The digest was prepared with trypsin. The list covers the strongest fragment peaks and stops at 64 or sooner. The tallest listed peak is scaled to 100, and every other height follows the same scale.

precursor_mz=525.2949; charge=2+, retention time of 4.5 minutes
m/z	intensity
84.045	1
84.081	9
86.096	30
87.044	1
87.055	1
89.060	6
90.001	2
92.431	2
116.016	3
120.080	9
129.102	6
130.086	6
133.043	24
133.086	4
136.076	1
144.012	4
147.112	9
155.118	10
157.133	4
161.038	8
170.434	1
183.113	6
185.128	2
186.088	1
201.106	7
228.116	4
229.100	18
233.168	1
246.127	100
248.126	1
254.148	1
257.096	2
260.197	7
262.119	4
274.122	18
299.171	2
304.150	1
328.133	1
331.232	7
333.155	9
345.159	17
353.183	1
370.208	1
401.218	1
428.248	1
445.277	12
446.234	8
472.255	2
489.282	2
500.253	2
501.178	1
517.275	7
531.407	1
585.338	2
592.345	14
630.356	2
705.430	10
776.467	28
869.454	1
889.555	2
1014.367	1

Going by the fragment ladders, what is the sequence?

Neutral mass 1048.575 Da (precursor m/z 525.2949, 2+).

In the y series, reading runs from the C-terminus and begins at water plus a proton (19.018):
y1 147.112: +128.094 = K
y2 260.197: +113.085 = L/I
y3 331.232: +71.035 = A
y4 445.277: +114.045 = N
y5 592.345: +147.068 = F
y6 705.430: +113.085 = L/I
y7 776.467: +71.037 = A
y8 889.555: +113.088 = L/I
Beyond the last y ion, up to the whole peptide (MH+): 160.03 = C(+57.02)

From the N-terminus, the b series, with one proton (1.007) as its origin:
b2 274.122: +273.115 = a gap consistent with C(+57.02) + L/I, or S + W
b3 345.159: +71.037 = A

For the matched peptide, C[Carbamidomethyl]LALFNALK, the calculated mass is 1048.574 Da. Caveat: nothing in these steps tells L from I.

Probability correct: 99%
Assigned peaks:
a2: 246.13
Imm-L/I: 86.10
y7: 776.47
a1: 133.04
b2: 274.12
b3: 345.16
y5: 592.35
y4: 445.28
y6: 705.43
int. FNA: 333.16
y1: 147.11
Imm-K-17: 84.08
Imm-F: 120.08
y3: 331.23
y2: 260.20
y1-17: 130.09
y1-18: 129.10
int. LA-28: 157.13
int. FN: 262.12
int. LA: 185.13
int. NAL: 299.17
y8: 889.56
Imm-N: 87.06
int. NA: 186.09
y4-17: 428.25